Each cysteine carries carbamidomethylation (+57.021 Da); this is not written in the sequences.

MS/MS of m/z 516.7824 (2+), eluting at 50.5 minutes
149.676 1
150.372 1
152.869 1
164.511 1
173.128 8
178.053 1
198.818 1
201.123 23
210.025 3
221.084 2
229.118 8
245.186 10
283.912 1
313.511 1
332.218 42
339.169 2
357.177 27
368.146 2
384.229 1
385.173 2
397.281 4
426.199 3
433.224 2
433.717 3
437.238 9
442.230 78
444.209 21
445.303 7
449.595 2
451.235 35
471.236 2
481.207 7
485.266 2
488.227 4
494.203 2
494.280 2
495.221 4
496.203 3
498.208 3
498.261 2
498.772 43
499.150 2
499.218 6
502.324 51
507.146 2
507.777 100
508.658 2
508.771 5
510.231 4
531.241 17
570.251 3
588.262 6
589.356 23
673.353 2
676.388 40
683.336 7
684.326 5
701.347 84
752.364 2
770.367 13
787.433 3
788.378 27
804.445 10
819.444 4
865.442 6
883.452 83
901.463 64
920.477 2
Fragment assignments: precursor-H2O^2 at 507.777; b7 at 701.347; b9-H2O at 883.452; b9 at 901.463; y5 at 502.324; y3 at 332.218; y7 at 676.388; b3 at 357.177; b8 at 788.378; y6 at 589.356; a2 at 201.123; b4 at 444.209; b5 at 531.241; b8-H2O at 770.367; y8 at 804.445; y2 at 245.186; b2 at 229.118; b7-H2O at 683.336; y4 at 445.303; b6 at 588.262; b7-NH3 at 684.326; b6-H2O at 570.251; b4-H2O at 426.199; a7 at 673.353; b3-H2O at 339.169
Possible sequences:
- DIQSSGLSIL, probability 99%
Modifications: none
Chemical formula: C44H77N11O17
Monoisotopic mass: 1031.5499 Da
Precursor error: +0.3 ppm
Observed mass: 1031.550 Da
Residues whose order the peaks leave open: D1-I2

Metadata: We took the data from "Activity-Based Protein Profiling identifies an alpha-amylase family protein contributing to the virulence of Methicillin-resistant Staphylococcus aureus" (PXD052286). Species sampled: Staphylococcus aureus. Enzymatic digestion was performed using trypsin. Fragmentation: CID; instrument: LTQ Orbitrap.